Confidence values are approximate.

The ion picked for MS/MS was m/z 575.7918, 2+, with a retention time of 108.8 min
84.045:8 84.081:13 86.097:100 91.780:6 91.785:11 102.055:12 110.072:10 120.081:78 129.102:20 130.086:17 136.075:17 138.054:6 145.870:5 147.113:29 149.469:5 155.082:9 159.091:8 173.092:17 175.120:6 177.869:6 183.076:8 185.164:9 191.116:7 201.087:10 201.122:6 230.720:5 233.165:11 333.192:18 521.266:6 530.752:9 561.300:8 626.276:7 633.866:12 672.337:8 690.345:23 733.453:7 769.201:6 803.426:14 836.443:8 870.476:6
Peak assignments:
  147.113 y1 +K
  333.192 y2 +W
  561.300 y4 +EV
  690.345 y5 +E
  803.426 y6 +L
  201.087 b2 +EA
  129.102 y1-H2O
  130.086 y1-NH3
  672.337 y5-H2O
  183.076 b2-H2O
  102.055 a1
  173.092 a2
  84.045 imm E-H2O
  84.081 imm K-NH3
  86.097 imm L/I
  120.081 imm F
  159.091 imm W
Call: EAFLEEVWK (0.99)
Calculated monoisotopic mass: 1149.5706 Da | Precursor error: -1.4 ppm | Explained intensity: 69% | Bonds covered: 6 of 8 | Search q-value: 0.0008 | Protein match: Valine--tRNA ligase (Vars1, Q9Z1Q9) | Species: Mus musculus

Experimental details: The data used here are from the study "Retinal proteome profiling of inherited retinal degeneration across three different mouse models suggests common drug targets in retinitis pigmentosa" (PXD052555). organism=Mus musculus. Frozen retinas ground in liquid nitrogen, lysed in SDC buffer, reduced with TCEP, alkylated with chloroacetamide, digested with Lys-C and trypsin, desalted on C18; label-free DDA LC-MS/MS on Q Exactive, MaxQuant/MaxLFQ quantification. The sample: material: retina; genotype: Pde6b rd10 homozygous; health: retinitis pigmentosa model; time: postnatal day 38; setting: dark rearing to postnatal day 28, then cyclic light rearing for 9 days; sex: female. Digest: trypsin. The fragmentation method was HCD, and the measurements were made on Q Exactive.